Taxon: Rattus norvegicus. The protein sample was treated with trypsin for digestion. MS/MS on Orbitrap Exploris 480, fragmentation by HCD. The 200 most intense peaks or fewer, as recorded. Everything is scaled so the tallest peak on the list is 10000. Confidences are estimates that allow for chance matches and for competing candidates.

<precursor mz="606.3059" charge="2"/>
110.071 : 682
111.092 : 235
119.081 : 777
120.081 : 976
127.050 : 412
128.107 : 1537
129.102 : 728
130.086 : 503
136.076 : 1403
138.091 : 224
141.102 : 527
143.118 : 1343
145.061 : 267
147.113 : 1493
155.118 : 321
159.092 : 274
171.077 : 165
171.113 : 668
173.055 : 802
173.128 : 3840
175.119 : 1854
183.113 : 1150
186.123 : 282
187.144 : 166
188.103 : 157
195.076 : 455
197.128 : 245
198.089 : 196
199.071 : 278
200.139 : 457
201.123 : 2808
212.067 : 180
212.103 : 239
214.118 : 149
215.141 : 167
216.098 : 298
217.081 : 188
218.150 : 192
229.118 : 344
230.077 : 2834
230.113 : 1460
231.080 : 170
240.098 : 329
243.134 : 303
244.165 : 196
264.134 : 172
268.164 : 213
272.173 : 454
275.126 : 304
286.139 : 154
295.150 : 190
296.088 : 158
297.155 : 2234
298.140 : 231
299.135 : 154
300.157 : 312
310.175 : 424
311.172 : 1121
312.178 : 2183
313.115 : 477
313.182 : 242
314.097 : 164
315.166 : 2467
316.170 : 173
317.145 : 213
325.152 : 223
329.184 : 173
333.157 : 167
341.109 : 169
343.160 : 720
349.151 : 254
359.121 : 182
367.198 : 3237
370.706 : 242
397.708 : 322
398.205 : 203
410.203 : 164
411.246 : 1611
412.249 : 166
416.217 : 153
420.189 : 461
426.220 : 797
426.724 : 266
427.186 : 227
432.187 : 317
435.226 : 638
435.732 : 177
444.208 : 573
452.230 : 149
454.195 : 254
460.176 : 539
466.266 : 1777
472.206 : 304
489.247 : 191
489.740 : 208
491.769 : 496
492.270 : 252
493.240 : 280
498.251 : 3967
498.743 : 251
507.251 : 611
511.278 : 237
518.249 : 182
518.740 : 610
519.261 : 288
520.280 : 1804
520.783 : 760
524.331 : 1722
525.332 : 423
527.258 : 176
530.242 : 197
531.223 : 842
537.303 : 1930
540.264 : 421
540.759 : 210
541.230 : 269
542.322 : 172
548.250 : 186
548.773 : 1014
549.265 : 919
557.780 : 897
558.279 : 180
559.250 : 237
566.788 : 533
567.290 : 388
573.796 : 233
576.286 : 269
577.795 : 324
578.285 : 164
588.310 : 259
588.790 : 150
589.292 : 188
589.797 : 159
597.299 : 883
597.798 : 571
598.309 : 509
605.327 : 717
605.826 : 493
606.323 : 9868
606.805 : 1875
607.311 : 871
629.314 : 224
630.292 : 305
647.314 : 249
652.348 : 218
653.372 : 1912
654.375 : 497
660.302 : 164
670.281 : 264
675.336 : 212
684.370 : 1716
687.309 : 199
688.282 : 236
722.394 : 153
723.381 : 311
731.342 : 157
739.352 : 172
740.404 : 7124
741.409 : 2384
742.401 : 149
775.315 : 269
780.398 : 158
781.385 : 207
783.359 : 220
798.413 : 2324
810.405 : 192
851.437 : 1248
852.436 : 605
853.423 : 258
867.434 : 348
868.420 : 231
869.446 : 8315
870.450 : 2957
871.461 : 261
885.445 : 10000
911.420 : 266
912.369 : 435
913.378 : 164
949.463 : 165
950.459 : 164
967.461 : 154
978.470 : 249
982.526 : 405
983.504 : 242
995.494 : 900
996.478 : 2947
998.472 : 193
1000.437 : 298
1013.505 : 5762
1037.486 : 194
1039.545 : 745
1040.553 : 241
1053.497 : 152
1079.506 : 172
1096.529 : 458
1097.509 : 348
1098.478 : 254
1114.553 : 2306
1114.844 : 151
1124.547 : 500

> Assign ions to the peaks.
- y1, 175.119
- y2, 312.178
- y3, 411.246
- y4, 524.331
- y5, 653.372
- y6, 740.404
- y6^2, 370.706
- y7, 869.446
- y7^2, 435.226
- y8, 982.526
- y8^2, 491.769
- y9, 1039.545
- y9^2, 520.280
- y10^2, 577.795
- b2, 173.055
- b3, 230.077
- b4, 343.160
- b5, 472.206
- b7, 688.282
- b10, 1037.486
- y2-17, 295.150
- y6-18, 722.394
- y6-17, 723.381
- y7-18, 851.437
- y7-18^2, 426.220
- y9-18^2, 511.278
- b3-18, 212.067
- b4-18, 325.152
- b5-18, 454.195
- b6-18, 541.230
- b8-18, 783.359
- a2, 145.061
- a4, 315.166
- a5, 444.208
- prec-18^2, 597.299
- int. DGL, 286.139
- int. GLE, 300.157
- immonium H, 110.071
- b3 iso1, 231.080
- y2 iso1, 313.182
- a4 iso1, 316.170
- y3 iso1, 412.249
- y7-18^2 iso1, 426.724
- y7^2 iso1, 435.732
- y8^2 iso1, 492.270
- y9^2 iso1, 520.783
- y4 iso1, 525.332
- prec-18^2 iso1, 597.798
- y5 iso1, 654.375
- y6 iso1, 741.409
- y7-18 iso1, 852.436
- y7 iso1, 870.450
- y7 iso2, 871.461
- y9 iso1, 1040.553

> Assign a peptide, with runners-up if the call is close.
GDGLESELVHR
Certainty: 99%
Other candidates: none found

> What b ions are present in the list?
b2, b3, b4, b5, b7 and b10.

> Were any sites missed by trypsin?
Count: 0.